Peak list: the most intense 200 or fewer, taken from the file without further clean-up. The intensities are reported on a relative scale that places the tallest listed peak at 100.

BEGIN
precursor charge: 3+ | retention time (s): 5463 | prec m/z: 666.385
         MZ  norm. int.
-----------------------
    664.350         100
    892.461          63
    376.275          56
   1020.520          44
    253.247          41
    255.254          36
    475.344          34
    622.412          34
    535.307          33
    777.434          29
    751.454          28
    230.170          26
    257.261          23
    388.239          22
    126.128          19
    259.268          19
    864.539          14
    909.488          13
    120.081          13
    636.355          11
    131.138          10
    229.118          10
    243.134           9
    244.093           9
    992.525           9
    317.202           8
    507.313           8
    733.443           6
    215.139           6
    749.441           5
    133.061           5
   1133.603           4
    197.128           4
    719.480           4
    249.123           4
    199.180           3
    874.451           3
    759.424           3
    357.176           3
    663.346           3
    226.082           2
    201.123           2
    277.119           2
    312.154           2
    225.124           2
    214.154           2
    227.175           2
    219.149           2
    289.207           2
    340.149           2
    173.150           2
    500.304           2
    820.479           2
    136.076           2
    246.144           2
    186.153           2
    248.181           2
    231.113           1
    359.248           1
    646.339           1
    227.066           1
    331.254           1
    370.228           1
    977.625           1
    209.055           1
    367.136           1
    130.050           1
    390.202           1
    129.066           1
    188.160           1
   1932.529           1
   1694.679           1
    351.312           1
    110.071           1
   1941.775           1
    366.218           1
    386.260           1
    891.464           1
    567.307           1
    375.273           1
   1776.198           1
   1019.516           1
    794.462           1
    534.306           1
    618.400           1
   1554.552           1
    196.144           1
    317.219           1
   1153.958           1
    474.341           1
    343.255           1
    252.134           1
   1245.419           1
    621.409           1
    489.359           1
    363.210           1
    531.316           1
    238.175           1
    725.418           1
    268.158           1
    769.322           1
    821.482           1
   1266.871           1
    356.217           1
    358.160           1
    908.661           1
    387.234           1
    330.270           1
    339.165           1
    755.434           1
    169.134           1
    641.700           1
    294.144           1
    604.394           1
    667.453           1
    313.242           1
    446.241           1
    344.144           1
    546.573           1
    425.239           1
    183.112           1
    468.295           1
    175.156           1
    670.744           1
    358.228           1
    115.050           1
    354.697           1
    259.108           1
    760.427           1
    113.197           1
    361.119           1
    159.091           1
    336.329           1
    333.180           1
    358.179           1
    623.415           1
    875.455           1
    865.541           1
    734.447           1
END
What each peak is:
- 376.28: y1 +K(+229.16)
- 475.34: y2 +V
- 238.18: y2++
- 622.41: y3 +F
- 751.45: y4 +E
- 864.54: y5 +I
- 977.63: y6 +I
- 317.20: b1 +(+229.16)-S
- 388.24: b2 +A
- 535.31: b3 +F
- 664.35: b4 +E
- 777.43: b5 +L
- 892.46: b6 +D
- 1020.52: b7 +Q
- 1133.60: b8 +I
- 359.25: y1-NH3
- 733.44: y4-H2O
- 370.23: b2-H2O
- 646.34: b4-H2O
- 759.42: b5-H2O
- 874.45: b6-H2O
- 289.21: a1
- 507.31: a3
- 636.36: a4
- 749.44: a5
- 992.53: a7
- 199.18: int(II-CO)
- 201.12: int(LD-CO)
- 215.14: int(EL-CO)
- 225.12: int(EL-H2O)
- 227.18: int(II)
- 229.12: int(LD)
- 243.13: int(EL)
- 244.09: int(DQ)
- 249.12: int(FE-CO)
- 259.11: int(FE-H2O)
- 277.12: int(FE)
- 340.15: int(ELD-H2O)
- 356.22: int(IIE)
- 357.18: int(LDQ)
- 358.16: int(ELD)
- 390.20: int(FEL)
- 120.08: imm. F
- 230.17: cleaved tag
- 126.13: tag reporter
- 131.14: tag reporter
- 358.18: int(LDQ) M+1
- 623.42: y3 M+1
- 734.45: y4-H2O M+1
- 760.43: b5-H2O M+1
- 865.54: y5 M+1
- 875.46: b6-H2O M+1
Top hit: (+229.16)-SAFELDQIIEFVK(+229.16), secure, 99%
Formula: C88[13C]8H151N17[15N]2O26
Bond coverage: 12 of 12
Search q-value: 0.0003
Protein: protein disulfide-isomerase (KIW84_020884, A0A9D4Y8K6)
Residues: 370-382
Organism: Pisum sativum
Order not fixed by the main ion series: none

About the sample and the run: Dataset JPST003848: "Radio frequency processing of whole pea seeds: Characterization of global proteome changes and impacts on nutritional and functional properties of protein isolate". The sample derives from Lathyrus oleraceus subsp. oleraceus. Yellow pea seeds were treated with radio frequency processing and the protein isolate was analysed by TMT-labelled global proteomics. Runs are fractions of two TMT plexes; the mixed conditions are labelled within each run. Sample conditions: material: seed protein isolate. Digested with trypsin. The measurements were made on Q Exactive.